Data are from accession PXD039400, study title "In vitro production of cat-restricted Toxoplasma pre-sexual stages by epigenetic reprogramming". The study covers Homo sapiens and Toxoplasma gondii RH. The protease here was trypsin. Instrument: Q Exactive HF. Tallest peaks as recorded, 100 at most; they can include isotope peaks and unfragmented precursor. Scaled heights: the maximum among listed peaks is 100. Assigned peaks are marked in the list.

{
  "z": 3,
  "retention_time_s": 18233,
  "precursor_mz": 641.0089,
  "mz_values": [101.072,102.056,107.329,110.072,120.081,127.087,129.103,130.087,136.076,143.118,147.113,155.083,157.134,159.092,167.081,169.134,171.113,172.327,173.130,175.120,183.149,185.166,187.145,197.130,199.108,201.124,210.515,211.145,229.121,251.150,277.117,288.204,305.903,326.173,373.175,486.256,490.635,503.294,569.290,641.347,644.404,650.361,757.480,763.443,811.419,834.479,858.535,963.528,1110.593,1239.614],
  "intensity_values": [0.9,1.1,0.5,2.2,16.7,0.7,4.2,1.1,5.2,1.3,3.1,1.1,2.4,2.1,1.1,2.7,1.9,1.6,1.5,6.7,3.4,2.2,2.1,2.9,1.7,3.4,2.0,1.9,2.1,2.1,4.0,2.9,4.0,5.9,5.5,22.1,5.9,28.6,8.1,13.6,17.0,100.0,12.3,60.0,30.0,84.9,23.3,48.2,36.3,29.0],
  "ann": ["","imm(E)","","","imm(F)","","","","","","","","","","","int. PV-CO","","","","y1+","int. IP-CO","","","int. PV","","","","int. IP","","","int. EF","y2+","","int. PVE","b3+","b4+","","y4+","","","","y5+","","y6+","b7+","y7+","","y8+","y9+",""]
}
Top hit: DKEIPVEFEALFNTLR
ID confidence: confident
Mods: none
Elemental formula: C88H137N21O27
Calculated mass: 1919.9993 Da
Precursor mass error: +2.9 ppm
Explained intensity: 74%
Cleavages seen: 10 of 15
From protein: AT hook motif-containing protein (TGRH88_048950, A0A7J6JWL6)
Location: 3649-3664
Taxon: Toxoplasma gondii